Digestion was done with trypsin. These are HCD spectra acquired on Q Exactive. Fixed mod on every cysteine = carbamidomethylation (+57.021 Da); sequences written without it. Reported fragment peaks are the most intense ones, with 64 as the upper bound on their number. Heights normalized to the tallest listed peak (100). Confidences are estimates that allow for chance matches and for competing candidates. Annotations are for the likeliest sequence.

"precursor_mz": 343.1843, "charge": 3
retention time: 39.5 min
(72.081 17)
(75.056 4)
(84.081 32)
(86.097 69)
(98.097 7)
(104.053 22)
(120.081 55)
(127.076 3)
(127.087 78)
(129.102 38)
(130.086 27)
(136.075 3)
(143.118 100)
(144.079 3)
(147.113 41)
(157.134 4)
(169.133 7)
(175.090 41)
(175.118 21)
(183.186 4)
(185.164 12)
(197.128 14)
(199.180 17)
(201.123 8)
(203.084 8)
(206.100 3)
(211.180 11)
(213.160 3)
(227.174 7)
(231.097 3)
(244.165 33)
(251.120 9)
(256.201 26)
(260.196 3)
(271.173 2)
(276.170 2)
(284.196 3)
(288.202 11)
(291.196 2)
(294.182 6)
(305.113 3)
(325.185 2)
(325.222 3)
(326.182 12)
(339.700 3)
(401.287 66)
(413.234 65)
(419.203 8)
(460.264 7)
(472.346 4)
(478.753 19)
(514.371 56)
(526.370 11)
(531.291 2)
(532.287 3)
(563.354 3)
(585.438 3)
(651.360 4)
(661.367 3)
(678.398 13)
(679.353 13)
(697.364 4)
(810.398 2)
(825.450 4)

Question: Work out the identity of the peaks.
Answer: 84.08 (imm. K-NH3), 86.10 (imm. L/I), 104.05 (imm. M), 120.08 (imm. F), 129.10 (y1-H2O), 130.09 (y1-NH3), 147.11 (y1), 175.09 (a2), 203.08 (b2), 276.17 (y2-H2O), 294.18 (y2), 339.70 (y5++), 413.23 (y6++), 419.20 (internal FDR), 478.75 (y7++), 532.29 (internal FDRL), 661.37 (y5-NH3), 678.40 (y5), 825.45 (y6)

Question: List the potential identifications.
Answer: {"AMFDRLFK": 0.99}